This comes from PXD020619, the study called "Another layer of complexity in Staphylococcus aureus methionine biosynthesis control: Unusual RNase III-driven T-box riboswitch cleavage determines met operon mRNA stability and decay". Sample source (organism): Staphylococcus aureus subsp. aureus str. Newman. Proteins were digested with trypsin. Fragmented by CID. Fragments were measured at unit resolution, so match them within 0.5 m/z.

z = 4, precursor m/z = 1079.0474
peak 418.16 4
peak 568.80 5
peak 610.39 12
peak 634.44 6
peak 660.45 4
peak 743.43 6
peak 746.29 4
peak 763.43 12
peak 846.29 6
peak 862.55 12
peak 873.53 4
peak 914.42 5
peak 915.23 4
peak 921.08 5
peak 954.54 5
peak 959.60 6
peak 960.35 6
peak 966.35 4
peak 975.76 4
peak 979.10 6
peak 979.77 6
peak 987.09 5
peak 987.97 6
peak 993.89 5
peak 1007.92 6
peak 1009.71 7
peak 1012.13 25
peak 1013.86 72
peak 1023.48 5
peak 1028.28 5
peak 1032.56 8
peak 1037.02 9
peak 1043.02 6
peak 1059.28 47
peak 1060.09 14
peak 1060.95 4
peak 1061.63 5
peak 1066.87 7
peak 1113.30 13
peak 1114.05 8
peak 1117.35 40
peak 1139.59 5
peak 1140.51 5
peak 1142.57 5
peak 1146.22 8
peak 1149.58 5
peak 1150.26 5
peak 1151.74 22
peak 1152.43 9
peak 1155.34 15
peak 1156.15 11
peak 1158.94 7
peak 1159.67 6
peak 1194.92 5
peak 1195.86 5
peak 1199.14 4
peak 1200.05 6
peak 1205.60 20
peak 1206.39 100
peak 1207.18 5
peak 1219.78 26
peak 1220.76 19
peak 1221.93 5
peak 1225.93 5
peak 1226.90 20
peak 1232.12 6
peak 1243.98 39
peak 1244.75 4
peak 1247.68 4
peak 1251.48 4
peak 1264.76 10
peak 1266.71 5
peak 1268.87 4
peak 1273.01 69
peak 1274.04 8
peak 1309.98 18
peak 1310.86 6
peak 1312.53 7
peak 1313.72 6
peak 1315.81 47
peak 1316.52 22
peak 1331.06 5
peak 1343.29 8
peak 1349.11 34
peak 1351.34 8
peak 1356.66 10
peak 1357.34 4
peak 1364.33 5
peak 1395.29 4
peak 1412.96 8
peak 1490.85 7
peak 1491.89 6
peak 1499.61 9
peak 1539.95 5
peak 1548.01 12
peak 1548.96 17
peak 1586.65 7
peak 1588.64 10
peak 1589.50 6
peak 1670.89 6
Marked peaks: 634.44 is y5 | 763.43 is y6 | 975.76 is y8 | 1219.78 is y10 | 610.39 is y10²⁺ | 1490.85 is y13 | 1158.94 is y21²⁺ | 1356.66 is y24²⁺ | 1059.28 is y28³⁺ | 1315.81 is y34³⁺ | 1139.59 is b10 | 1548.01 is b28²⁺ | 1032.56 is b28³⁺ | 862.55 is y7 or b8 | 1220.76 is y10 iso1 | 1491.89 is y13 iso1
Candidate: GNVVESIYNYPTHQTFFSSSDK[+8.0142]LSIGDVPFIVEESK[+8.0142]PR[+10.0083]
Chance of being right: 90%
PTMs: a heavy SILAC label on K22, a heavy SILAC label on K36 and a heavy SILAC label on R38
Molecular formula: C176[13C]18H292N40[15N]8O62
Mass error: +1.5 ppm
Intensity explained: 20%
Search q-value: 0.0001
Protein: Pyridine nucleotide-disulphide oxidoreductase (NWMN_1388, A0A0H3K8L5)
Observed mass: 4312.160 Da
Residues the ladder does not order: G1-V4, E5-Y10, P11-Q14, T15-F17, S18-I25, G26-V28, P29-F30, I31-V32, E34-R38